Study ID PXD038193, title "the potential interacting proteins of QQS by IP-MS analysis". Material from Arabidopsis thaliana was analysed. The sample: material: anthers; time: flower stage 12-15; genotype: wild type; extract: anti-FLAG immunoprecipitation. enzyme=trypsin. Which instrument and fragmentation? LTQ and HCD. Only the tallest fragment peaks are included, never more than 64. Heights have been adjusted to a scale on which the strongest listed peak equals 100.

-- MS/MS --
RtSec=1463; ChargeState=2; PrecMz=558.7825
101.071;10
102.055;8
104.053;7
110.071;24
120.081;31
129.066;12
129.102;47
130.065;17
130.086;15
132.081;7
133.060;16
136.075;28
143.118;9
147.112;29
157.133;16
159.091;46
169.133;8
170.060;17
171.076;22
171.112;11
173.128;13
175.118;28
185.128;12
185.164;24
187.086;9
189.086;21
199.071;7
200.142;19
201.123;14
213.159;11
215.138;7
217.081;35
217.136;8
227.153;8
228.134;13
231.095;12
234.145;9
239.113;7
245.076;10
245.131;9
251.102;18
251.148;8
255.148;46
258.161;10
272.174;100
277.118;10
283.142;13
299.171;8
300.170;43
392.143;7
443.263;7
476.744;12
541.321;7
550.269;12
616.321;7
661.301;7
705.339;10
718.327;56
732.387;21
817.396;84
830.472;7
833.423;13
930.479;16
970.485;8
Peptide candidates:
* WLVGC[Carbamidomethyl]TQPR - 0.99
Precursor error: -3.7 ppm | Explained intensity: 38% | Backbone bonds with an ion: 6 of 8 | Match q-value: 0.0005
Fragment matches: 175.118: y1 +R, 272.174: y2 +P, 661.301: y5 +C[Carbamidomethyl]TQ, 718.327: y6 +G, 817.396: y7 +V, 930.479: y8 +L, 300.170: b2 +WL, 255.148: y2-NH3, 550.269: precursor-NH3^2, 101.071: immonium Q, 159.091: immonium W